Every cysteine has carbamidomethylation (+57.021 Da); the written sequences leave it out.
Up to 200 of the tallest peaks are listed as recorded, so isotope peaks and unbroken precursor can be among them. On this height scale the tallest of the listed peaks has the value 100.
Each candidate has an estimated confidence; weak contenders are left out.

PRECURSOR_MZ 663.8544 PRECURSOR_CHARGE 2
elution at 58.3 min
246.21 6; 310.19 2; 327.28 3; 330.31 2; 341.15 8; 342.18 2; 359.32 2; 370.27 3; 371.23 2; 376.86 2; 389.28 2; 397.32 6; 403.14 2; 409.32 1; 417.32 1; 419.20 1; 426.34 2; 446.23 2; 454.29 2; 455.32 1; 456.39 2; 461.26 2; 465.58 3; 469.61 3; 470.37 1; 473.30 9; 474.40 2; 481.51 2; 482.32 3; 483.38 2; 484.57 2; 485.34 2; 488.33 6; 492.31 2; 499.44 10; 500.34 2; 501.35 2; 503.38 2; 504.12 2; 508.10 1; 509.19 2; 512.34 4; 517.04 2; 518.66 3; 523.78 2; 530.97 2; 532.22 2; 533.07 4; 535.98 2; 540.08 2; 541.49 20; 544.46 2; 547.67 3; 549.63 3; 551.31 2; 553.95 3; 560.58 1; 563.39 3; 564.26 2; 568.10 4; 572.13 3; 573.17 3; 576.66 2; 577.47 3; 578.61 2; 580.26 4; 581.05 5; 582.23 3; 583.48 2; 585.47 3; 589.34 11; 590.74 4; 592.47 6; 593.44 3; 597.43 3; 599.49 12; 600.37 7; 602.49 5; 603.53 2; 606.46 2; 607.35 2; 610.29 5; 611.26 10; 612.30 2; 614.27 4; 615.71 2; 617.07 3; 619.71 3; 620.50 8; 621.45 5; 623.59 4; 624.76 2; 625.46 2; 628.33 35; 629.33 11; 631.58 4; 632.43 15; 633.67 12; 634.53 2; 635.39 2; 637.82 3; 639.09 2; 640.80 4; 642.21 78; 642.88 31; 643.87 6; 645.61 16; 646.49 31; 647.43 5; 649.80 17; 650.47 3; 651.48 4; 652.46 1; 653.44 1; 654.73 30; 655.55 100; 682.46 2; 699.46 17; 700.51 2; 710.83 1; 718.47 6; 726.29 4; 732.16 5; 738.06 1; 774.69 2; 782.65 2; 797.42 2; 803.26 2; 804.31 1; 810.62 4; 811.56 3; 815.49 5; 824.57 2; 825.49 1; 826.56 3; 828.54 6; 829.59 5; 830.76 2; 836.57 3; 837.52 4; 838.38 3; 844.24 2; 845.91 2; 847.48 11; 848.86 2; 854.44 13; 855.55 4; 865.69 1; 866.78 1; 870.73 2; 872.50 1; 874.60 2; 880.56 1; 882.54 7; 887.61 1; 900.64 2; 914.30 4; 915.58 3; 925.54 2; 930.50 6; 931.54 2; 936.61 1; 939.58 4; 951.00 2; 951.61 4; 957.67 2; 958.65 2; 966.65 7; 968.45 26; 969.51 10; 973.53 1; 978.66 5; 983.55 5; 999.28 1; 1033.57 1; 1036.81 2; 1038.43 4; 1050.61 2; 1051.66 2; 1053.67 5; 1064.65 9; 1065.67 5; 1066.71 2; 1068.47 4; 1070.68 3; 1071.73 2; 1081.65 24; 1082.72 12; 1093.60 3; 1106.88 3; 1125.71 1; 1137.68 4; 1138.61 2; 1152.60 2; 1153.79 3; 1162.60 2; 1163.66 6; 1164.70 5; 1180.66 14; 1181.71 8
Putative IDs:
1. (+43.01)-GRLEEPENIVK, strong, 85%
Intensity explained: 30%
Bonds covered: 9 of 10
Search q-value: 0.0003
Source protein: Coenzyme A biosynthesis bifunctional protein CoaBC (coaBC, O35033)
Residues: 163-173
Precursor neutral mass: 1325.694 Da
Order taken from the database: G1-R2
Annotation: 628.33 = b5 | 654.73 = parent-H2O(2+) | 968.45 = b8 | 1081.65 = b9 | 541.49 = b9(2+) | 699.46 = y6 | 1180.66 = b10 | 854.44 = b7 | 1082.72 = b9 iso1 | 629.33 = b5 iso1 | 969.51 = b8 iso1 | 499.44 = b4 | 611.26 = b5-NH3 | 1064.65 = b9-NH3 | 473.30 = y4 | 1181.71 = b10 iso1 | 828.54 = y7 | 1163.66 = b10-NH3 | 246.21 = y2 | 1164.70 = b10-NH3 iso1 | 602.49 = y5 | 1065.67 = b9-NH3 iso1 | 939.58 = y8-H2O | 855.55 = b7 iso1 | 1070.68 = y9 | 482.32 = b4-NH3 | 370.27 = b3 | 474.40 = y4 iso1 | 1162.60 = b10-H2O | 359.32 = y3 | 700.51 = y6 iso1 | 603.53 = y5 iso1 | 612.30 = b5-NH3 iso1 | 500.34 = b4 iso1 | 1071.73 = y9 iso1

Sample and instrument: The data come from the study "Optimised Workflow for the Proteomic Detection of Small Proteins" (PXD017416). This one is from Bacillus subtilis subsp. subtilis str. 168. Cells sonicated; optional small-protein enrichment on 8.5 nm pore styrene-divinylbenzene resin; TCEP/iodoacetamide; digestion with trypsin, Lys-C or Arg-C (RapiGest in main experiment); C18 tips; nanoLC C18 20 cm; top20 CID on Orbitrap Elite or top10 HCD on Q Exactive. The sample: strain: 168 trp+; material: cells; extract: Lys-C digest; method: LTQ Orbitrap Elite, CID. Protease used: trypsin. How were the ions fragmented? By CID. Fragment m/z values are accurate only to about 0.5.